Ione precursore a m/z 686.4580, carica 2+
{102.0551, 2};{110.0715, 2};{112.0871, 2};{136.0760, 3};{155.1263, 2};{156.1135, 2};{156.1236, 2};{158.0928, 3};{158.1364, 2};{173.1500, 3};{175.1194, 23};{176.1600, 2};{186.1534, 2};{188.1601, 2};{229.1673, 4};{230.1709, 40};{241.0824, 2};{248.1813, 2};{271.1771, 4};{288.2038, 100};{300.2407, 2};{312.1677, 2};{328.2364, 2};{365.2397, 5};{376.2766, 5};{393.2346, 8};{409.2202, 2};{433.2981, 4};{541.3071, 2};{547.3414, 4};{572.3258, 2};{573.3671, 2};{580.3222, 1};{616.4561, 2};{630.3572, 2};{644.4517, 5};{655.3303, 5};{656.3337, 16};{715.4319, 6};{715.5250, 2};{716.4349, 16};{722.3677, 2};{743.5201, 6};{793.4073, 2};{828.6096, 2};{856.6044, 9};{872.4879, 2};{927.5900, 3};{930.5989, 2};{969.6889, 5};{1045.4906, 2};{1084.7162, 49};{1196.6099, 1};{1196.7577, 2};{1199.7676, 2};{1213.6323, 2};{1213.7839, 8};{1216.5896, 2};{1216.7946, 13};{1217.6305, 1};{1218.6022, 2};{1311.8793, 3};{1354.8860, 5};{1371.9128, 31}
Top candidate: [TMT6plex]-GK[TMT6plex]VLIDIR (confidence 0.99)
Mods: a TMT 6/10/11-plex tag on the N-terminus and a TMT 6/10/11-plex tag on K2 | Elemental formula: C57[13C]8H116N14[15N]2O15 | Calculated mass: 1370.9015 Da | Intensity explained: 63% | Bond coverage: 6 of 7 | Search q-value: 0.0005 | Protein match: Activated RNA polymerase II transcriptional coactivator p15 (SUB1, P53999) | Location: 79-86 | Neutral mass: 1370.901 Da
Labelled peaks: 175.1194 is y1, 288.2038 is y2, 644.4517 is b2, 743.5201 is b3, 856.6044 is b4, 969.6889 is b5, 1084.7162 is b6, 158.0928 is y1-NH3, 271.1771 is y2-NH3, 616.4561 is a2, 715.5250 is a3, 828.6096 is a4, 1371.9128 is precursor, 112.0871 is imm(R-NH3), 230.1709 is whole tag

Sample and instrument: This sample is of Homo sapiens origin. Sample conditions: strain: iPSC line with NKX2-1 GFP and SFTPC tdTomato reporters; material: iPSC-derived alveolar epithelial type 2 cells; genotype: doxycycline-inducible KRAS G12D in AAVS1; extract: whole proteome; tmt mix: doxycycline vs vehicle. Digested with trypsin. Acquired on Q Exactive HF-X. The peak lists were processed by MaxQuant, which moves fragments of known charge to their 1+ m/z.